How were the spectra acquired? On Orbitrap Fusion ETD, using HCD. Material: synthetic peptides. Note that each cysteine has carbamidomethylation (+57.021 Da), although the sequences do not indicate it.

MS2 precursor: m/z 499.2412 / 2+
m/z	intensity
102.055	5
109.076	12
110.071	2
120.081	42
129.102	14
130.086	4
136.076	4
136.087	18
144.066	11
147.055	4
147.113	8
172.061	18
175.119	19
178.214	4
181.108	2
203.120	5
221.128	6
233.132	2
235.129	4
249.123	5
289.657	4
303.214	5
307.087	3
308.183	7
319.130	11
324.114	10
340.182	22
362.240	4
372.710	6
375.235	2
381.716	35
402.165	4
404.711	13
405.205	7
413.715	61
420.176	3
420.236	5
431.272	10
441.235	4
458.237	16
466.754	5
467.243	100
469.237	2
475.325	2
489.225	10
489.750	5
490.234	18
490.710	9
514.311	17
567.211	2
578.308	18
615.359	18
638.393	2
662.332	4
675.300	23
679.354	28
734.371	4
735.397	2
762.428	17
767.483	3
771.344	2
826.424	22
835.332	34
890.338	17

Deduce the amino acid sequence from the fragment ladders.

Precursor m/z 499.2412, charge 2+, neutral mass 996.468 Da.

y ladder from the C-terminus, baseline water + proton = 19.018:
y1 175.119: +156.101 = R
y2 303.214: +128.095 = K
y3 431.272: +128.058 = Q
y4 578.308: +147.036 = M(+15.99)
y5 679.354: +101.046 = T
y6 826.424: +147.070 = F
Gap between the last y ion and the whole peptide (MH+): 171.05 = tentatively G + N, order unknown

b ions: N-terminus first, starting mass one proton (1.007):
b 172.061: +171.054 = tentatively G + N, order unknown
b 319.130: +147.069 = F
b 420.176: +101.046 = T
b 567.211: +147.035 = M(+15.99)
Gap between the last b ion and the whole peptide (MH+, less water): 412.25 = a gap, not read here

Combined: <171.054>FTM(+15.99)QKR. These steps give only the mass of each gap.

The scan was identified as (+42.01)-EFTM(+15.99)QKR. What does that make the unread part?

The gap of 171.054 is (+42.01)-E, calculated 171.053.
The peptide's calculated mass is 996.470 Da.

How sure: 0.90
Fragment ions:
ion	m/z
imm. E	102.055
imm. F	120.081
a1	144.066
b1	172.061
y1	175.119
internal-FT-CO	221.128
internal-FT	249.123
y4 2+	289.657
y2	303.214
y5-CH4SO 2+	308.183
b2	319.130
y5 2+	340.182
y6-CH4SO 2+	381.716
b3-H2O	402.165
y6-H2O 2+	404.711
y6-NH3 2+	405.205
y6 2+	413.715
b3	420.176
y3	431.272
precursor-CH4SO 2+	467.243
precursor-H2O 2+	490.234
y4-CH4SO	514.311
b4	567.211
y4	578.308
y5-CH4SO	615.359
y5-NH3	662.332
y5	679.354
y6-CH4SO	762.428
y6	826.424